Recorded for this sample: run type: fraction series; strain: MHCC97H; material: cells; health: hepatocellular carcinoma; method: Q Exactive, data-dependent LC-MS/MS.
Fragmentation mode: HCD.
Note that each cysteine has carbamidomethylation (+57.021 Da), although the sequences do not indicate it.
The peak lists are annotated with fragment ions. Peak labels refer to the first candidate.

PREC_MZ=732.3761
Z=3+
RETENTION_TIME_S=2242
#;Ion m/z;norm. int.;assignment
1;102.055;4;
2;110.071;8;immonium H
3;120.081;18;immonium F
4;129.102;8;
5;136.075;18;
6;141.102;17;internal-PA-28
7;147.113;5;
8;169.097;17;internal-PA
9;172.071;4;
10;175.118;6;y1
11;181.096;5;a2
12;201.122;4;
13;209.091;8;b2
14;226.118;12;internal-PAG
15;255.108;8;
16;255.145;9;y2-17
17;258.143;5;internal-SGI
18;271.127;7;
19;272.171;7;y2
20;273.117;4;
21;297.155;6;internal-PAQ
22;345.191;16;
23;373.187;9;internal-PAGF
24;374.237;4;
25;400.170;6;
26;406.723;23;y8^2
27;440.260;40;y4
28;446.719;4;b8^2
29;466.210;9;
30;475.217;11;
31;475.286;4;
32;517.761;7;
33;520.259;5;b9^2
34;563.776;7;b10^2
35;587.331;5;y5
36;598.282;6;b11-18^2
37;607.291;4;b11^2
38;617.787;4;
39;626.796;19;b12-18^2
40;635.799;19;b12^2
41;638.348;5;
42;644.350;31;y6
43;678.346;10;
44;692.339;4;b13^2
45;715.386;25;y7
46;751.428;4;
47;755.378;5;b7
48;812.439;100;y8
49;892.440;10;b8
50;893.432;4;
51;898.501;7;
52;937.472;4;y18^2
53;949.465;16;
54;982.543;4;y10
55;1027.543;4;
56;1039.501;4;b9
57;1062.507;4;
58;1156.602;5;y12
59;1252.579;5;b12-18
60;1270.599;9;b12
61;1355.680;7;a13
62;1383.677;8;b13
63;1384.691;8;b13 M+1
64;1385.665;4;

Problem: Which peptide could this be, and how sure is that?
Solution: [-17.0265]-QPIPAQHHFSSGIPAGFPAPR (99%)

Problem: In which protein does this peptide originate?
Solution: Tyrosine-protein phosphatase non-receptor type 23 (PTPN23, Q9H3S7), residues 930 to 950.

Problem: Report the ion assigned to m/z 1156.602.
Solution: The ion observed at m/z 1156.602 is y12. It represents the last 12 residues (SSGIPAGFPAPR), charge 1+.

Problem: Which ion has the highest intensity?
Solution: The signal at m/z 812.439 corresponds to y8, namely the last 8 residues (PAGFPAPR), charge 1+.

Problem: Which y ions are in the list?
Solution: y1, y2, y4, y5, y6, y7, y8, y10, y12 and y18.